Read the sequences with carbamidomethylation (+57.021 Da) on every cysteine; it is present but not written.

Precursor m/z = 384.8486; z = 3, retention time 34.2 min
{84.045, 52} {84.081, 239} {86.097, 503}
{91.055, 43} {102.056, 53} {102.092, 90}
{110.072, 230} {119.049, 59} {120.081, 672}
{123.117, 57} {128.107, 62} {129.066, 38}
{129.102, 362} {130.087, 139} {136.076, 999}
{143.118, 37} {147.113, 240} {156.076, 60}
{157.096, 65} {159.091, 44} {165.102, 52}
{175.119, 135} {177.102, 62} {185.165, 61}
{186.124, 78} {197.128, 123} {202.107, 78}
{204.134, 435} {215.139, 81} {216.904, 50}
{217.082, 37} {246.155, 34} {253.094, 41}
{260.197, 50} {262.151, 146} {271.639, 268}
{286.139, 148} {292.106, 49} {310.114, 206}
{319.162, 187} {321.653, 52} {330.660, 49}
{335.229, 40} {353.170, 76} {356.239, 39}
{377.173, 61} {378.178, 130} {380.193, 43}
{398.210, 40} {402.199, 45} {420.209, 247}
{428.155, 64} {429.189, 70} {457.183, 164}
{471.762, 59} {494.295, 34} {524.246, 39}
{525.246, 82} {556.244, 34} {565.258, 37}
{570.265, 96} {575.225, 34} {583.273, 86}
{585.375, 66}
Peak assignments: imm. K-NH3 84.08, imm. L/I 86.10, imm. H 110.07, imm. F 120.08, y1-H2O 129.10, y1-NH3 130.09, imm. Y 136.08, y1 147.11, y2-H2O 186.12, y2 204.13, int TN(deam) 217.08, int DH 253.09, b3-H2O 292.11, b3 310.11, y3 319.16, y4-H2O 402.20, y4 420.21, a4 429.19, b4 457.18, y5-H2O 565.26, b5 570.27, y5 583.27
Suggested sequence: GDHFLYTN(deam)GK [99%]
Molecular formula: C52H73N13O17; Monoisotopic mass: 1151.5247 Da; Bonds covered: 7 of 9; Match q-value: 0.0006; Protein's organism: Mus musculus

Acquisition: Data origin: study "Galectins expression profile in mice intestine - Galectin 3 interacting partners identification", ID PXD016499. Source organism: Mus musculus. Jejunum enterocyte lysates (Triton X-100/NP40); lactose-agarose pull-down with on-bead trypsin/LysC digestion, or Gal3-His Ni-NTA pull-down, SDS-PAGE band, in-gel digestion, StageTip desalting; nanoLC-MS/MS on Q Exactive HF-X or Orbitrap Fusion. Sample conditions: strain: C57BL/6; material: jejunum enterocytes. Digestion enzyme: trypsin. Dissociation method: HCD.